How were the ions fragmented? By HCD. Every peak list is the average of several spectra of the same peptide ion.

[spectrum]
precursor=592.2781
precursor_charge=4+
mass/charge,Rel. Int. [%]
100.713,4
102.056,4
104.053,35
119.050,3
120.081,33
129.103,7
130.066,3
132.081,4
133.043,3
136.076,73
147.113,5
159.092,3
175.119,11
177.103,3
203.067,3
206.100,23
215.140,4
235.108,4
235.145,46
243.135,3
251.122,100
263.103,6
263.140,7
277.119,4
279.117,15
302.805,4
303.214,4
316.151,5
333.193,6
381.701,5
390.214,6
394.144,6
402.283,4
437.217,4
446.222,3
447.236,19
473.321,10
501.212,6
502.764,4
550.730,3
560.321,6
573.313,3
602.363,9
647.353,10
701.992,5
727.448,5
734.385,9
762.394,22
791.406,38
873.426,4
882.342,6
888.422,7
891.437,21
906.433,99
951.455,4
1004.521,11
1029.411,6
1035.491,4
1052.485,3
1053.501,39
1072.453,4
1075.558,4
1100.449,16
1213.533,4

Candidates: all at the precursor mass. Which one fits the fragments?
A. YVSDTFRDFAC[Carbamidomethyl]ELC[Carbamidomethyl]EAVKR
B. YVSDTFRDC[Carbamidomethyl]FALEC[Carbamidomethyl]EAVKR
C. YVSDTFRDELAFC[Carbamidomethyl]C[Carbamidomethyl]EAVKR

B

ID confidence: 99%
Peak annotations:
102.06,Imm-E
120.08,Imm-F
133.04,Imm-C(cam)
136.08,Imm-Y
175.12,y1
235.15,a2
263.14,b2
303.21,y2
381.70,y6++
402.28,y3
437.22,y7-H2O++
446.22,y7++
473.32,y4
502.76,y8++
602.36,y5
701.99,y17+++
762.39,y6
873.43,y7-H2O
891.44,y7
951.46,y15++
1004.52,y8
1052.49,y17++
1075.56,y9